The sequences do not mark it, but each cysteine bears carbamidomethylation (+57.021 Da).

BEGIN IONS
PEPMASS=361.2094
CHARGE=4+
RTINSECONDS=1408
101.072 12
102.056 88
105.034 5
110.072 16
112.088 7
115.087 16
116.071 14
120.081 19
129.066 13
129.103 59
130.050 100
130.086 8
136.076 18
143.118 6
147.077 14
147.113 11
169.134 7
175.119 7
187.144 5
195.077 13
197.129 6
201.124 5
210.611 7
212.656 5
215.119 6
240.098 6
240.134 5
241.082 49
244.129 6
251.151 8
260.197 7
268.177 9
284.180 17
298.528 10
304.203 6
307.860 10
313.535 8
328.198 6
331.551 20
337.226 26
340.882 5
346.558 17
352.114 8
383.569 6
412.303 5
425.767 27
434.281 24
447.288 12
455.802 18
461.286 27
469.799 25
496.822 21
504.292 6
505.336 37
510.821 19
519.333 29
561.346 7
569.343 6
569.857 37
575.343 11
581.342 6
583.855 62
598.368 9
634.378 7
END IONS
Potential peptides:
  KRLAELRAVEEQ [confident]
Molecular formula: C61H108N20O20; Theoretical neutral mass: 1440.8049 Da; Intensity explained: 46%; Cleavages seen: 6 of 11; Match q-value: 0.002; Order not shown by the fragments: K1-E5, L6-R7
Assigned peaks:
ion	m/z
y1 +Q	147.077
b5	598.368
b7 2+ +LR	434.281
b8 2+ +A	469.799
b8 3+	313.535
b9 2+ +V	519.333
b9 3+	346.558
b10 2+ +E	583.855
y1-H2O	129.066
y1-NH3	130.050
b2-NH3	268.177
b5-NH3	581.342
b7-NH3 2+	425.767
b8-NH3 2+	461.286
b9-NH3 2+	510.821
b10-NH3 2+	575.343
imm Q	101.072
imm E	102.056
imm R-NH3	112.088

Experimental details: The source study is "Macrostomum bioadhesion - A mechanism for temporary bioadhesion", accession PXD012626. Species of origin: Macrostomum lignano. Conditions of this sample: strain: DV1; material: tail tissue; extract: deglycosylated. The peptides result from digestion with Lys-N. Instrument used: Q Exactive. Fragmentation used: HCD.